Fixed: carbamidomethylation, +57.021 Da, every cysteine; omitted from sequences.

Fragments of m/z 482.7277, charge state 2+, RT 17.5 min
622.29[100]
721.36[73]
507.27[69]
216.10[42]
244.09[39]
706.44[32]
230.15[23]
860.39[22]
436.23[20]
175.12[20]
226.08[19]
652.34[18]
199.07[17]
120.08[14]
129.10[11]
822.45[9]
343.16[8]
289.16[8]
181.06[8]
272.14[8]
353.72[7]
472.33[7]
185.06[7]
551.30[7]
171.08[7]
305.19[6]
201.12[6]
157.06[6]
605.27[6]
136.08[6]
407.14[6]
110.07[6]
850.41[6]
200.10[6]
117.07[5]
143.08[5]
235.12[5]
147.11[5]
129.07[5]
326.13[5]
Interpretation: NEVDAFNR
Confidence in the match: very high
Mods: none
Chemical formula: C40H61N13O15
Share of listed intensity explained: 64%
Protein match: Heat shock protein 26 (HSP26, P15992)
Position in protein: 16-23
Protein's organism: Saccharomyces cerevisiae
Precursor neutral mass: 963.441 Da
Termini: one end was not made by the enzyme
Interpreted peaks:
120.08,imm(F)
175.12,y1
216.10,a2
226.08,b2-18
244.09,b2
272.14,y2-17
289.16,y2
326.13,b3-17
343.16,b3
436.23,y3
507.27,y4
605.27,y5-17
622.29,y5
721.36,y6
850.41,y7

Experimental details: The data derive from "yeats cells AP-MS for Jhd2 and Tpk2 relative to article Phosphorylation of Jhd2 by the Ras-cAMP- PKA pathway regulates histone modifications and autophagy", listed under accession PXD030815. Source species: Saccharomyces cerevisiae. Sample conditions: material: affinity-purified protein complexes from cell lysate; medium: YPD rich medium; time: grown to OD600 1.0; extract: anti-FLAG or IgG bead affinity purification, on-bead trypsin digest. Digestion enzyme: trypsin. The measurements used Q Exactive HF as the mass spectrometer and HCD for fragmentation.